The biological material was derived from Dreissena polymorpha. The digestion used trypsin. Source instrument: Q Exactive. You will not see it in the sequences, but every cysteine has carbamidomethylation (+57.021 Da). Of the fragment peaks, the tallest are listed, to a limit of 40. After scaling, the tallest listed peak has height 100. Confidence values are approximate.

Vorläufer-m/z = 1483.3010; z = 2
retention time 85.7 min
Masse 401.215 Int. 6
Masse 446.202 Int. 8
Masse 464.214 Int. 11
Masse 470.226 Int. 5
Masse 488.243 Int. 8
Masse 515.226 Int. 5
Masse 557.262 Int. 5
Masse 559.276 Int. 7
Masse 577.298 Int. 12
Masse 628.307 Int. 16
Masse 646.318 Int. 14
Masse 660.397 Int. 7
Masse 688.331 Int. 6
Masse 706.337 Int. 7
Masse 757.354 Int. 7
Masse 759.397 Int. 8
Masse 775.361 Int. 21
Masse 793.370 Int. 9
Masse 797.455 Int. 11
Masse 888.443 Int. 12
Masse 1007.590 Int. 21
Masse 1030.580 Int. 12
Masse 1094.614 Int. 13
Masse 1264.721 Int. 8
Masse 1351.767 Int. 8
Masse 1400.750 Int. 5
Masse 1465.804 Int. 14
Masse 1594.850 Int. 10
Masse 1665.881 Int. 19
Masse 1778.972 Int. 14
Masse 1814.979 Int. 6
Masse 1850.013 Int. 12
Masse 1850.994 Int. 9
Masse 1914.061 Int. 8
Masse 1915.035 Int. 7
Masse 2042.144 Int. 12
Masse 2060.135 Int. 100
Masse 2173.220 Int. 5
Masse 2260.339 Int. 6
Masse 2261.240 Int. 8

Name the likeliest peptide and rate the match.
AFSSALESIPLALAENSGLSPIHTLAEVK
Chance of being right: 0.99
Next best: nothing close

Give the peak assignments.
446.202 = b5-H2O, 464.214 = b5, 577.298 = b6, 660.397 = y6, 688.331 = b7-H2O, 706.337 = b7, 775.361 = b8-H2O, 793.370 = b8, 797.455 = y7, 888.443 = b9-H2O, 1007.590 = y9, 1030.580 = y20++, 1094.614 = y10, 1264.721 = y12, 1351.767 = y13, 1465.804 = y14, 1594.850 = y15, 1665.881 = y16, 1778.972 = y17, 1850.013 = y18, 2042.144 = y20-H2O, 2060.135 = y20, 2173.220 = y21

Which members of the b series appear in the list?
b5, b6, b7 and b8.